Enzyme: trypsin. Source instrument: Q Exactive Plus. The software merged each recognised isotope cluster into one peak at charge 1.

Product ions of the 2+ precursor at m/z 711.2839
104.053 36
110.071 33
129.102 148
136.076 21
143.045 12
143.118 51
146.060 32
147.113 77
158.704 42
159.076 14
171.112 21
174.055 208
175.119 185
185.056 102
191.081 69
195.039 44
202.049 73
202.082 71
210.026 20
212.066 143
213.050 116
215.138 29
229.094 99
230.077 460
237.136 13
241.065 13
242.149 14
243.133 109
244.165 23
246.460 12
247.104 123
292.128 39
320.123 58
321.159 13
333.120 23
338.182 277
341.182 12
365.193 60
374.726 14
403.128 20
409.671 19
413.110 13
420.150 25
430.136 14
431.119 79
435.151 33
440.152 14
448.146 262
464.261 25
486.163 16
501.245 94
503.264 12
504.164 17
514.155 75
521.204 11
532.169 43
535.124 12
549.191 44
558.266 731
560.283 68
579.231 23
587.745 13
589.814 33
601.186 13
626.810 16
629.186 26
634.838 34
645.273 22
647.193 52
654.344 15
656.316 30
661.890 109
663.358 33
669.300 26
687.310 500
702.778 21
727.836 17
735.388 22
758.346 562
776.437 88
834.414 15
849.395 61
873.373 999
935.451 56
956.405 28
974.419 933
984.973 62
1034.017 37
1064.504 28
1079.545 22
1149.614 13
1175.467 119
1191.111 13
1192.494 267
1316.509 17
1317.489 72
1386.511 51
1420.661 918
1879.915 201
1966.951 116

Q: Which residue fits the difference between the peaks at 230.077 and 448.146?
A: For a gap of 218.069, the match is tryptophan (W) with dioxidation, with residue mass 218.069.

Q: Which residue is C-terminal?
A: R = arginine.

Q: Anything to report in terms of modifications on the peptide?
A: Yes, it is modified: dioxidation on W3.

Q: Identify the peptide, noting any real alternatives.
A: DNW[+31.9898]TDAEGYYR (0.90)

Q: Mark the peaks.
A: 136.076 Y immonium, 175.119 y1, 202.082 a2, 212.066 b2-H2O, 213.050 b2-NH3, 230.077 b2, 292.128 int(W[+31.9898]T-CO), 320.123 int(W[+31.9898]T), 321.159 y2-NH3, 333.120 int(NW[+31.9898]), 338.182 y2, 420.150 a3, 430.136 b3-H2O, 431.119 b3-NH3, 435.151 int(W[+31.9898]TD), 448.146 b3, 501.245 y3, 532.169 b4-NH3, 549.191 b4, 558.266 y4, 587.745 y9-H2O++, 647.193 b5-NH3, 669.300 y5-H2O, 687.310 y5, 758.346 y6, 873.373 y7, 956.405 y8-H2O, 974.419 y8, 1175.467 y9-NH3, 1192.494 y9

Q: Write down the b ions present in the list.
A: b2, b3 and b4.

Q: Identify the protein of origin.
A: Serine/threonine-protein kinase PRP4 homolog (PRP4K, Q13523), residues 666 to 676.

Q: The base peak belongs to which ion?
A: The peak at m/z 873.373 is the ion y7, which here means the last 7 residues (DAEGYYR), charge 1+.